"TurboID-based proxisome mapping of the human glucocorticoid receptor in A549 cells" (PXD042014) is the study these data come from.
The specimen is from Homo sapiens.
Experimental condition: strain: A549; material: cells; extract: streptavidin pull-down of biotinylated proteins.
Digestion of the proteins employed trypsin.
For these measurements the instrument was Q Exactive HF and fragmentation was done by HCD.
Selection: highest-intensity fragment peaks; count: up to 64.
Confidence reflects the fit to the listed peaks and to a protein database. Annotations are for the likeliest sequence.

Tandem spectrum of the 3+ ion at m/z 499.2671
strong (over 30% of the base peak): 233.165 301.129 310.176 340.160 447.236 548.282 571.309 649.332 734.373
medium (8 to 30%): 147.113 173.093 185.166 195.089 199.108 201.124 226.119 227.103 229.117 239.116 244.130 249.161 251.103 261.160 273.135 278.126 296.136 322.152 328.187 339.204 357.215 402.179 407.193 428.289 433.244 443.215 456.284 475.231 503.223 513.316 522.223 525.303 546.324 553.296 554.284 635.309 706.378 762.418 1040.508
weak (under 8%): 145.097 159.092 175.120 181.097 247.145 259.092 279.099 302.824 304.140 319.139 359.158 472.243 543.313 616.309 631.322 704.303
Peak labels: y1+ = 147.113, internal-DL-CO = 201.124, b2-H2O+ = 226.119, b2-NH3+ = 227.103, internal-DL = 229.117, internal-TH = 239.116, b2+ = 244.130, internal-DY-CO = 251.103, internal-HY-CO = 273.135, internal-DY = 279.099, internal-HY = 301.129, y2+ = 310.176, internal-TTH-H2O = 322.152, internal-DLV = 328.187, b3-H2O+ = 339.204, internal-TTH = 340.160, b3+ = 357.215, internal-THY = 402.179, a4+ = 428.289, internal-DLVD = 443.215, y3+ = 447.236, b4+ = 456.284, internal-TTHY = 503.223, a5+ = 543.313, y4+ = 548.282, b5-H2O+ = 553.296, b5-NH3+ = 554.284, b5+ = 571.309, y5-H2O+ = 631.322, y5+ = 649.332, a6+ = 706.378, b6+ = 734.373, y6+ = 762.418, y8+ = 1040.508
Putative IDs: {"KDLVDYITTHYK": "99%"}
Modified residues: none
Formula: C69H106N16O21
Bonds covered: 10 of 11
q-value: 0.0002
Species: Homo sapiens
Observed mass: 1494.779 Da
Order not shown by the fragments: K1-D2